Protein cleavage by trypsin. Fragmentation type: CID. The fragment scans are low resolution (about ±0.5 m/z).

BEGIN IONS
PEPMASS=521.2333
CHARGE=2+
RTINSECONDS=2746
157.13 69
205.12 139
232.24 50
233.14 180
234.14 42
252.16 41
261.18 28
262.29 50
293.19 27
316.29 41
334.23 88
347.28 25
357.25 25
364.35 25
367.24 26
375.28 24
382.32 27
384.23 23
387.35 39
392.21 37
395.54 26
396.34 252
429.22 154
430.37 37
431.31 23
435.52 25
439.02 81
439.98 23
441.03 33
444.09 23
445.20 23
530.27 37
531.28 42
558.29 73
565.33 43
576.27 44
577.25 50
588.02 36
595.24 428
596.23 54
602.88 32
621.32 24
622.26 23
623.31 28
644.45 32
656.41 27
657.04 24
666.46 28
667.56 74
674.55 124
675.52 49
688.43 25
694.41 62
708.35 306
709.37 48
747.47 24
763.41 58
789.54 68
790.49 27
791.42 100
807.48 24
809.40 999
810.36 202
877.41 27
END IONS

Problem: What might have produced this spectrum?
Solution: TMTLEGM[Oxidation]DK (secure, 99%)

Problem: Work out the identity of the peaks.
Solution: a_2 = 205.12, b_2 = 233.14, y_2 = 262.29, b_3 = 334.23, y_3-NH3 = 392.21, y_7-H2O++ = 396.34, b_4-H2O = 429.22, b_4-H2O isotope = 430.37, b_5-H2O = 558.29, b_5 = 576.27, y_5-H2O = 577.25, y_5 = 595.24, y_5 isotope = 596.23, y_6 = 708.35, y_6 isotope = 709.37, y_7-H2O = 791.42, y_7 = 809.40, y_7 isotope = 810.36, b_8-H2O = 877.41

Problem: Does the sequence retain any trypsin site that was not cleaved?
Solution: It has none.

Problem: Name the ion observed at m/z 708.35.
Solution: You are looking at y_6 at m/z 708.35, which corresponds to the last 6 residues (LEGMDK), charge 1+.